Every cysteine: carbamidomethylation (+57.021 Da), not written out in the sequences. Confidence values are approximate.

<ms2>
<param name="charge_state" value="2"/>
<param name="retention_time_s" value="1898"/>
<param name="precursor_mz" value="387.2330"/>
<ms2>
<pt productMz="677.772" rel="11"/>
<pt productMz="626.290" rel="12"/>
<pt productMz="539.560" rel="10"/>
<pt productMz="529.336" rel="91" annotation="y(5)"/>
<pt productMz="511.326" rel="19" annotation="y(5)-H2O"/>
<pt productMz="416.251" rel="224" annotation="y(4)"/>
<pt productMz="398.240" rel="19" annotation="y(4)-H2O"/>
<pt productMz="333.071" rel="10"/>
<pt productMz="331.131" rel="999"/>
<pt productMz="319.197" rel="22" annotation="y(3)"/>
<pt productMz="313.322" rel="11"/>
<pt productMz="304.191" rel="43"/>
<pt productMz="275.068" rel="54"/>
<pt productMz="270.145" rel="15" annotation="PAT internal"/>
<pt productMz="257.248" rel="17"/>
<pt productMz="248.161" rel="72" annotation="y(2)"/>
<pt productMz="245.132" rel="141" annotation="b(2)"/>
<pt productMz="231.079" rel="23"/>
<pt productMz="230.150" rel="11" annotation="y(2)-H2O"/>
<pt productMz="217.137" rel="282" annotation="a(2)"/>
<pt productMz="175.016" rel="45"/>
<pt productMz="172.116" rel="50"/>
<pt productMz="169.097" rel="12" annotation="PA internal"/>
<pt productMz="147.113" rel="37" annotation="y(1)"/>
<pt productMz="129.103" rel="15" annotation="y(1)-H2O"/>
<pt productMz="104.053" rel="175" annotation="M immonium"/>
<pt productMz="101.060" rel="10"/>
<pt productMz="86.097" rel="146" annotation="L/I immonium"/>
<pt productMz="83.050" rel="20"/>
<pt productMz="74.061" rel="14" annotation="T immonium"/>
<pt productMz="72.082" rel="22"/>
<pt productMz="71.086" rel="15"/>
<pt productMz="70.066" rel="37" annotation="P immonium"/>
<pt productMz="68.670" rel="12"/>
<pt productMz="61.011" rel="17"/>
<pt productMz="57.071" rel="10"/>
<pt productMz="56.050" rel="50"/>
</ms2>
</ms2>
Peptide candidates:
1. MLIPATK (confidence 0.99)
Modified residues: none; Elemental formula: C35H64N8O9S; Calculated mass: 772.4517 Da; Error: -0.3 ppm; Share of listed intensity explained: 48%; Bond coverage: 5 of 6; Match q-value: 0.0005; Protein's organism: Synechocystis sp.; Measured neutral mass: 772.451 Da; Order not fixed by the main ion series: M1-L2

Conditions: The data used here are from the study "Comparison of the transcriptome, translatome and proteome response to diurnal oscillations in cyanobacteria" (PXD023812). The specimen is from Synechocystis sp. PCC 6803 substr. GT-I. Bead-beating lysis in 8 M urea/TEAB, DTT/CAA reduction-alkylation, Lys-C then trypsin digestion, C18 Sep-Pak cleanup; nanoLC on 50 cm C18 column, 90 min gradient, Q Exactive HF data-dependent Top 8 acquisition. Experimental condition: strain: PCC 6803 substrain GT-I; material: cells; medium: BG-11; setting: turbidostat photobioreactor, artificial day-night light regime, 7% CO2. The digesting enzyme was trypsin. Spectra were acquired by HCD fragmentation; the instrument was Q Exactive HF.